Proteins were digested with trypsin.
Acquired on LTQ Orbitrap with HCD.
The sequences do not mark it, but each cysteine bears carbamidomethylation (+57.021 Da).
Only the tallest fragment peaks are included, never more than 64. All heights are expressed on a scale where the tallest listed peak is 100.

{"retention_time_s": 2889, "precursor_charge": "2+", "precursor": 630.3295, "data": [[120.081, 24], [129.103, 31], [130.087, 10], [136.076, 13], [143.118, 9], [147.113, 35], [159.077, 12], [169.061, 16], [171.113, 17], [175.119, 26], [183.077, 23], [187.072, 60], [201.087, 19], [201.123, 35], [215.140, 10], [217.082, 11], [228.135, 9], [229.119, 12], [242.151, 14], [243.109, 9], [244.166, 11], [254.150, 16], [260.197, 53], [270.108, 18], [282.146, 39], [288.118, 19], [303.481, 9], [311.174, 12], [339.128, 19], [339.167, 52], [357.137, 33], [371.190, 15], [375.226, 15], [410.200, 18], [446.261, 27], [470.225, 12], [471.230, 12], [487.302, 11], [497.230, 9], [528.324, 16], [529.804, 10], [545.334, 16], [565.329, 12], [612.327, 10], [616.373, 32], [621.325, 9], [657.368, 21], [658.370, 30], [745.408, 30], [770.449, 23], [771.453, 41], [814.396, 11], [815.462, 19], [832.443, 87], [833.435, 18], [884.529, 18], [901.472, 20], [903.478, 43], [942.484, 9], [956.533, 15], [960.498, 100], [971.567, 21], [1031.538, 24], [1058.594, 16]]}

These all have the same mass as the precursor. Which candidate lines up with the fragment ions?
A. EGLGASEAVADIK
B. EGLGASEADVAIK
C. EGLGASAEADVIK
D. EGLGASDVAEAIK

A: EGLGASEAVADIK. Compare the matched b and y ions: 12 for A, 9 for B, 8 for C and 7 for D.

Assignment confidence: 0.99
Ions assigned:
ion	m/z
y1	147.113
y2	260.197
y3	375.226
y4	446.261
y5	545.334
y6	616.373
y7	745.408
y8	832.443
y9	903.478
y10	960.498
b2	187.072
b9	814.396
y1-H2O	129.103
y1-NH3	130.087
y10-H2O	942.484
b2-H2O	169.061
b3-H2O	282.146
b4-H2O	339.167
b5-H2O	410.200
b6-H2O	497.230
a2	159.077
precursor-H2O++	621.325
internal GL-CO	143.118
internal GL	171.113
internal EA-H2O	183.077
internal EA	201.087
internal DI-CO	201.123
internal SE	217.082
internal GLG	228.135
internal DI	229.119
internal LGA	242.151
internal ASE-H2O	270.108
internal ASE	288.118
internal EAVA	371.190